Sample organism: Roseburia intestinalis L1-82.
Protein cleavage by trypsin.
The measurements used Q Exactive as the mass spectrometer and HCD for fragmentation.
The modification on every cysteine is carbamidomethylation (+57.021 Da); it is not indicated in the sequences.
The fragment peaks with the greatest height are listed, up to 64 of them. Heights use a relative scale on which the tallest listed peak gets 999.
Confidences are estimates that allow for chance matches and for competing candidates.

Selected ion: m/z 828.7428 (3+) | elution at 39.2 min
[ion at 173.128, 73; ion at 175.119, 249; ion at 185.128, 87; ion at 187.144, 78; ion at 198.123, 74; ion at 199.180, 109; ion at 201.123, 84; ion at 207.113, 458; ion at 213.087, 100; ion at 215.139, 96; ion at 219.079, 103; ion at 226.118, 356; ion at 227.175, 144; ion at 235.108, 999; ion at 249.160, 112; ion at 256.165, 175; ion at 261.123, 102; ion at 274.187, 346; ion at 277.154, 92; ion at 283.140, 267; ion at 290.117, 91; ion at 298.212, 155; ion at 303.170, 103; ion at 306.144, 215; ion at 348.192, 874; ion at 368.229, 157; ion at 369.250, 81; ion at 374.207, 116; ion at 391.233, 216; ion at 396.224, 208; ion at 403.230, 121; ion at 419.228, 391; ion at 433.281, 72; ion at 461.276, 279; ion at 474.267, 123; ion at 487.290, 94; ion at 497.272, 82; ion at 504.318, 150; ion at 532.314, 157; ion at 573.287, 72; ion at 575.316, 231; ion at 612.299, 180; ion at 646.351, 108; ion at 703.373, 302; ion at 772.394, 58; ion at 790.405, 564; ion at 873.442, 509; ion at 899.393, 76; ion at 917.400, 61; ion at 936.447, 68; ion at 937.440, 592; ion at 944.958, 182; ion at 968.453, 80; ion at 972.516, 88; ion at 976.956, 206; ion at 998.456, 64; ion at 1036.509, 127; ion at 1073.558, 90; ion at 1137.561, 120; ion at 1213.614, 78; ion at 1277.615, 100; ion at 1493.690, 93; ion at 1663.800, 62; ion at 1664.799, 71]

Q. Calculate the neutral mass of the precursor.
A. Take the m/z, subtract 1.00728, multiply what remains by 3, and you get 2483.207 Da.

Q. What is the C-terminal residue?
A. Arginine, symbol R.

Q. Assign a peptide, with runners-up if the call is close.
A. {"AYILAPQGLTDGM(ox)TVM(ox)SGATAEVR": 0.99}

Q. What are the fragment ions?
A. y1 at 175.119, y2 at 274.187, y3 at 403.230, y4 at 474.267, y5 at 575.316, y6 at 646.351, y7 at 703.373, y8 at 790.405, y9 at 937.440, y10 at 1036.509, y11 at 1137.561, y19++ at 976.956, b2 at 235.108, b3 at 348.192, b4 at 461.276, b5 at 532.314, y8-H2O at 772.394, y9-CH4SO at 873.442, y10-CH4SO at 972.516, y11-CH4SO at 1073.558, y13-CH4SO at 1277.615, y15-CH4SO at 1493.690, y17-CH4SO at 1663.800, y19-CH4SO++ at 944.958, a2 at 207.113, a4 at 433.281, a5 at 504.318, internal-TV-CO at 173.128, internal-LA at 185.128, internal-LT-CO at 187.144, internal-PQ-CO at 198.123, internal-IL-CO at 199.180, internal-TV at 201.123, internal-LT at 215.139, internal-PQ at 226.118, internal-IL at 227.175, internal-YI-CO at 249.160, internal-YI at 277.154, internal-PQG at 283.140, internal-ILA at 298.212, internal-PQGL at 396.224, internal-PQGLT at 497.272, internal-PQGLTD at 612.299, y17-CH4SO iso1 at 1664.799

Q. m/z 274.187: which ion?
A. m/z 274.187, ion y2, the last 2 residues (VR), charge 1+.

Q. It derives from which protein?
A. Large ribosomal subunit protein uL2 (rplB, A0AAQ2UFK4), residues 103 to 126.

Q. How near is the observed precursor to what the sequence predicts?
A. Theoretical m/z 828.7418; mass error +1.2 ppm.

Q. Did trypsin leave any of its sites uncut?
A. No missed sites.